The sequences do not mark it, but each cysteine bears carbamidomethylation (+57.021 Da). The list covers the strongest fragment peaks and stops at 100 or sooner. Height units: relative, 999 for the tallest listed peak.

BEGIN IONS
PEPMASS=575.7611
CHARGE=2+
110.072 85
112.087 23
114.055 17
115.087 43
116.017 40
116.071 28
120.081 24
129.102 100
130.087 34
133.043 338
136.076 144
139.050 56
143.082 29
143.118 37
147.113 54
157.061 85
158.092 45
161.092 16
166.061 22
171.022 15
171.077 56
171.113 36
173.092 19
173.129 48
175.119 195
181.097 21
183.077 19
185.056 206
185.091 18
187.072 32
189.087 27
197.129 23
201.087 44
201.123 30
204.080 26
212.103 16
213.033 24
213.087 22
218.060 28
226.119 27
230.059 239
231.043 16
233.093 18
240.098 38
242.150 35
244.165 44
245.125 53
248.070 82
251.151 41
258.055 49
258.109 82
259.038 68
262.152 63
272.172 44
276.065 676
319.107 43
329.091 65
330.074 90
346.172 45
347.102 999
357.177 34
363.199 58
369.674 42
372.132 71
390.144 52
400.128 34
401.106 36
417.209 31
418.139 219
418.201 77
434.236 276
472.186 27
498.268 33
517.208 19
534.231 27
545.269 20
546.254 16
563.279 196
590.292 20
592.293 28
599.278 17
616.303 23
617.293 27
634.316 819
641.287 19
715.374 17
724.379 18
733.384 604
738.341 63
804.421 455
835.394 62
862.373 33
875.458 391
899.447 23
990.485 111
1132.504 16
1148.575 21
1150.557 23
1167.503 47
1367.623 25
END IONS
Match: CDAAVAEATSR, secure
PTMs: only the fixed ones
Theoretical neutral mass: 1149.5084 Da
Precursor error: -0.7 ppm
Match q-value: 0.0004
Precursor neutral mass: 1149.508 Da
Order not fixed by the main ion series: none
Explained peaks:
ion	m/z
imm R-NH3	112.087
internal AA-CO	115.087
a1+	133.043
internal AA	143.082
internal AV-CO	143.118
y1-NH3+	158.092
internal TS-CO	161.092
internal TS-H2O	171.077
internal AV	171.113
internal AT	173.092
y1+	175.119
internal AE-H2O	183.077
internal DA	187.072
internal TS	189.087
internal AE	201.087
internal AAV	242.150
y2-NH3+	245.125
a2+	248.070
b2-H2O+	258.055
internal DAA	258.109
y2+	262.152
b2+	276.065
a3+	319.107
b3-H2O+	329.091
y3-NH3+	346.172
b3+	347.102
internal DAAV	357.177
y3+	363.199
a4+	390.144
b4-H2O+	400.128
y4-NH3+	417.209
b4+	418.139
y4+	434.236
b5+	517.208
y5-H2O+	545.269
y5-NH3+	546.254
y5+	563.279
y6-H2O+	616.303
y6-NH3+	617.293
y6+	634.316
y7-H2O+	715.374
y7+	733.384
y8+	804.421
y9+	875.458
y10+	990.485

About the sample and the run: Organisms in this study: Spodoptera frugiperda and Trichoplusia ni. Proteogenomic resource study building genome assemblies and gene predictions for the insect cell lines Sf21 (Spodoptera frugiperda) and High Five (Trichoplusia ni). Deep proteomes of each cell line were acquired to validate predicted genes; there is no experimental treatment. Conditions of this sample: strain: Sf21; material: cells; extract: tryptic peptides, high pH reversed-phase prefractionated; method: MaxQuant Andromeda peak list, HCD FTMS. Digestion of the proteins employed trypsin. The software merged each recognised isotope cluster into one peak at charge 1.